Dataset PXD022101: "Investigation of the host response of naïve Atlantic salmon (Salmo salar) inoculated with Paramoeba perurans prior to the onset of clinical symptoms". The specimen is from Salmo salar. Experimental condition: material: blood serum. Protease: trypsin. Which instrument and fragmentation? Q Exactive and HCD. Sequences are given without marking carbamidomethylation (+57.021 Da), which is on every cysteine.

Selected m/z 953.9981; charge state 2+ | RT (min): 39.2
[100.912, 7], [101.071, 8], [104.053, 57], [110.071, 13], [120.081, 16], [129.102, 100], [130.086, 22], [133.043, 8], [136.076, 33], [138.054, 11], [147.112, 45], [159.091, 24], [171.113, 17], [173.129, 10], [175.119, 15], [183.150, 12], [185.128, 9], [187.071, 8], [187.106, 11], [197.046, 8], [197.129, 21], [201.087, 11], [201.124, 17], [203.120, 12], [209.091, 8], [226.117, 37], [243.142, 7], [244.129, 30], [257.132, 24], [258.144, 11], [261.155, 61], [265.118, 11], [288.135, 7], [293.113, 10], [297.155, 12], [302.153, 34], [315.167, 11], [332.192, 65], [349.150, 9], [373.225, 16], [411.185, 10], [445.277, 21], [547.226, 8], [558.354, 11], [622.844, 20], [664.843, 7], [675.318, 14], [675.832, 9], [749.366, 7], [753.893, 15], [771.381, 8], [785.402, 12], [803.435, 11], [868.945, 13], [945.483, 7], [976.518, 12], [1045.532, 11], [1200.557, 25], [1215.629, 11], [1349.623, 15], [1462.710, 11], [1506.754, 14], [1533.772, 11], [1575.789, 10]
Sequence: IGMVSGFGIKEDDIIANK [0.99]
Formula: C84H139N21O27S
Precursor mass error: -2.8 ppm
Cleavages seen: 10 of 17
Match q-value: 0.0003
Source protein: complement subcomponent C1r (c1r, A0ABM3DC40)
Residues: 583-600
Organism: Salmo salar
Precursor neutral mass: 1905.982 Da
Fragment ions: 104.053 = Imm-M; 120.081 = Imm-F; 129.102 = y_1-H2O; 130.086 = y_1-NH3; 147.112 = y_1; 171.113 = b_2; 185.128 = internal IA; 187.106 = internal VS; 243.142 = y_2-H2O; 244.129 = y_2-NH3; 258.144 = internal KE; 261.155 = y_2; 288.135 = internal GMV; 302.153 = b_3; 315.167 = y_3-NH3; 332.192 = y_3; 349.150 = internal SGFG; 445.277 = y_4; 558.354 = y_5; 675.318 = b_13 2+; 749.366 = b_8; 753.893 = y_14 2+; 771.381 = y_7-NH3; 803.435 = y_15 2+; 868.945 = y_16 2+; 945.483 = parent-NH3 2+; 1045.532 = y_9; 1349.623 = b_13; 1462.710 = b_14; 1506.754 = y_14; 1575.789 = b_15